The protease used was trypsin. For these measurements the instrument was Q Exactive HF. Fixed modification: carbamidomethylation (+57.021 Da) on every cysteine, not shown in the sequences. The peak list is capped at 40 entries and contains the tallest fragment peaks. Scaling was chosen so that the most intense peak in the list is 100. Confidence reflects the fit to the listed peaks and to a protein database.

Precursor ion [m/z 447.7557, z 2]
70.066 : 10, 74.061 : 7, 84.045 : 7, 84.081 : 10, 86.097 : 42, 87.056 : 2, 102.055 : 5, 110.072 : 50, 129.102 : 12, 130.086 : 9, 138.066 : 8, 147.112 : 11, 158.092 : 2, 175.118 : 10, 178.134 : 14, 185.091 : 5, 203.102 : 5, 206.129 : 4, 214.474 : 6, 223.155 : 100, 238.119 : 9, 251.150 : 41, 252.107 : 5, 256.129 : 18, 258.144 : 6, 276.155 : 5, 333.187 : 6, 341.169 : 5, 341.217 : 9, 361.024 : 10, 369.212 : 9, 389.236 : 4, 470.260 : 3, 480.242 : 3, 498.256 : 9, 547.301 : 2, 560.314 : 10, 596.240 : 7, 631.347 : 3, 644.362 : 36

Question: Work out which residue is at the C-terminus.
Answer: K, lysine.

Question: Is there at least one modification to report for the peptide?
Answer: No reportable modification.

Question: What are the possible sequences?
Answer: HIPSALEK
How sure: almost certain, 99%
Lower-ranked matches: none

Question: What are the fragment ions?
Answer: imm(P) 70.066, imm(E-H2O) 84.045, imm(K-NH3) 84.081, imm(L/I) 86.097, imm(E) 102.055, imm(H) 110.072, y1-H2O 129.102, y1-NH3 130.086, y1 147.112, int. PS 185.091, a2 223.155, int. PSA-H2O 238.119, b2 251.150, int. PSA 256.129, y2-H2O 258.144, y2 276.155, int. IPSA 369.212, y3 389.236, int. PSALE 498.256, y5 547.301, y6 644.362